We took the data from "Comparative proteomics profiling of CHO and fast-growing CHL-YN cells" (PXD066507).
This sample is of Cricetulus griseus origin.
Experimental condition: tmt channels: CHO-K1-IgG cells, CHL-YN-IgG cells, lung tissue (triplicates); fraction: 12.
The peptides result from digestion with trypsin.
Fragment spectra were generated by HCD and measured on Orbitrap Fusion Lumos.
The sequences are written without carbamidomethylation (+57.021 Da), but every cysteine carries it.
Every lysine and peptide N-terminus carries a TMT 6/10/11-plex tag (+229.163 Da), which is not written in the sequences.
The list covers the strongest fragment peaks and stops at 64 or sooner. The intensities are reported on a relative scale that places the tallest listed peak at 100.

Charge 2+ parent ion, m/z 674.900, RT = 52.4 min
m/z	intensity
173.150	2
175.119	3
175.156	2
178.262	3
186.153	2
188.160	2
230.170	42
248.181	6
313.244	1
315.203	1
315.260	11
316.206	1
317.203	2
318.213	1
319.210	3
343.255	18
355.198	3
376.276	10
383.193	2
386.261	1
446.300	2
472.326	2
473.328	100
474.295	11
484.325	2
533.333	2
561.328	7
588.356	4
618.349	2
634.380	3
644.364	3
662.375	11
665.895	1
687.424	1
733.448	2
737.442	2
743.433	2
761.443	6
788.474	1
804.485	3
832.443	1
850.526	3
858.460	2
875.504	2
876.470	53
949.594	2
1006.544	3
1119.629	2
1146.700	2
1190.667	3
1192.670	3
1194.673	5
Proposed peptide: LMSTVDPK (0.99)
Modifications: only the fixed ones; Elemental formula: C54[13C]8H107N11[15N]2O17S; Calculated mass: 1347.7838 Da; Matched intensity: 82%; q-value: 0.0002; Precursor neutral mass: 1347.785 Da; Order not fixed by the main ion series: none
Annotation:
- y2, 473.33
- b6, 876.47
- whole tag, 230.17
- b1, 343.26
- b4, 662.38
- b2, 474.30
- a1, 315.26
- y1, 376.28
- b3, 561.33
- b5, 761.44
- y3, 588.36
- b4-H2O, 644.36
- a4, 634.38
- y7, 1006.54
- a2, 446.30
- y6, 875.50
- b5-H2O, 743.43
- a5, 733.45
- a3, 533.33
- b6-H2O, 858.46
- prec-H2O++, 665.90
- y5, 788.47
- y4, 687.42